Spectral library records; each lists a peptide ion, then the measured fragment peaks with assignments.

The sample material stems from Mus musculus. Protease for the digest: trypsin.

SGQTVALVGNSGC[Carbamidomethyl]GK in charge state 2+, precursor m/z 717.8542
pk 101.071 21 (immonium Q)
pk 129.102 13 (y1-H2O)
pk 145.061 10 (b2)
pk 147.113 10 (y1)
pk 162.087 7
pk 173.127 4 (int. TV-CO)
pk 175.120 6
pk 186.087 6 (int. GQ)
pk 186.124 11 (y2-H2O)
pk 201.123 8 (int. TV)
pk 204.134 7 (y2)
pk 212.103 7 (int. QT-H2O)
pk 214.118 8
pk 229.118 15
pk 230.113 4 (int. QT)
pk 240.133 4
pk 244.091 4
pk 258.144 16
pk 269.122 5
pk 272.161 4 (int. TVA)
pk 273.119 23 (b3)
pk 276.155 22
pk 311.133 5
pk 327.166 8
pk 329.146 6
pk 343.161 60
pk 344.155 7
pk 356.156 38 (b4-H2O)
pk 364.165 10 (y3)
pk 371.154 4
pk 374.167 19 (b4)
pk 375.223 13
pk 410.206 7
pk 414.233 21
pk 421.187 15 (y4)
pk 427.238 6
pk 428.216 6
pk 438.196 4
pk 442.228 20
pk 455.225 23 (b5-H2O)
pk 472.204 5
pk 473.233 6 (b5)
pk 489.266 26
pk 508.216 17 (y5)
pk 509.234 5
pk 526.260 13 (b6-H2O)
pk 544.273 8 (b6)
pk 554.244 4
pk 571.269 10
pk 618.309 7
pk 622.257 11 (y6)
pk 639.352 8
pk 657.351 5 (b7)
pk 662.250 4 (y7-NH3)
pk 679.282 84 (y7)
pk 699.368 9
pk 700.355 12
pk 761.318 4 (y8-NH3)
pk 778.350 57 (y8)
pk 891.434 43 (y9)
pk 945.444 6 (y10-NH3)
pk 962.471 100 (y10)
pk 1061.540 22 (y11)
pk 1162.586 15 (y12)
Confidence in the match: 0.99

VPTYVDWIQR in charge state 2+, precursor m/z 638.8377
pk 101.071 4 (immonium Q)
pk 102.055 4
pk 110.071 12
pk 120.081 100
pk 129.102 12
pk 136.076 32 (immonium Y)
pk 143.118 5
pk 147.113 4
pk 159.092 4 (immonium W)
pk 169.133 13 (a2)
pk 171.113 20
pk 175.119 19 (y1)
pk 177.102 4
pk 181.097 7
pk 185.128 4
pk 185.164 5
pk 197.128 14 (b2)
pk 199.107 16
pk 205.097 6
pk 215.139 5
pk 219.149 13
pk 230.076 4
pk 232.140 5
pk 237.122 6
pk 242.149 4
pk 247.143 6
pk 258.143 4
pk 265.118 4
pk 273.159 4
pk 298.175 4 (b3)
pk 303.177 5 (y2)
pk 318.181 23
pk 344.159 9 (int. PTY-H2O)
pk 360.198 5
pk 362.168 7 (int. PTY)
pk 385.257 6
pk 389.253 5
pk 416.261 4 (y3)
pk 433.244 5 (a4)
pk 461.240 5 (b4)
pk 484.323 4
pk 488.257 10
pk 555.360 8
pk 589.304 22 (y9^2)
pk 601.341 13
pk 602.342 38 (y4)
pk 714.425 4
pk 717.365 29 (y5)
pk 771.447 15
pk 772.450 24
pk 789.441 4
pk 816.435 27 (y6)
pk 832.450 9
pk 858.479 32
pk 859.481 70
pk 918.478 4
pk 957.542 5
pk 958.549 21
pk 979.498 40 (y7)
pk 1031.566 5
pk 1080.545 48 (y8)
pk 1090.530 5
pk 1162.639 7
pk 1177.596 8 (y9)
Confidence in the match: 0.99

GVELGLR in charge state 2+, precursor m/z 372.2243
pk 102.055 7 (immonium E)
pk 110.072 11
pk 112.087 3 (immonium R-NH3)
pk 115.087 3
pk 116.071 2
pk 120.081 47
pk 129.102 100 (a2)
pk 130.087 6
pk 136.076 9
pk 143.118 4 (int. LG-CO)
pk 147.112 10
pk 157.097 23 (b2)
pk 157.133 5
pk 158.092 5 (y1-NH3)
pk 159.091 7
pk 166.061 2
pk 170.060 5
pk 171.113 2 (int. LG)
pk 175.087 5
pk 175.119 27 (y1)
pk 183.113 3
pk 197.128 10
pk 199.180 13
pk 201.123 7 (int. VE-CO)
pk 215.139 4
pk 225.123 3
pk 226.155 3
pk 229.117 5 (int. VE)
pk 244.165 19
pk 246.128 4
pk 260.197 3
pk 271.176 3 (y2-NH3)
pk 272.171 2
pk 274.122 3
pk 274.187 10
pk 279.156 2
pk 285.009 8
pk 286.010 15
pk 286.139 5 (b3)
pk 288.202 4 (y2)
pk 298.153 5
pk 316.184 3
pk 327.681 12
pk 328.193 5 (y3-NH3)
pk 345.224 27 (y3)
pk 355.072 3
pk 356.070 16
pk 363.678 3
pk 401.289 3
pk 403.232 3
pk 404.216 2
pk 458.308 27 (y4)
pk 460.253 2
pk 516.313 12
pk 517.279 9
pk 530.331 5
pk 557.300 9
pk 569.340 10
pk 570.335 5
pk 587.350 57 (y5)
pk 629.410 3
pk 630.360 6
pk 631.344 28
pk 654.356 18
Confidence in the match: 0.95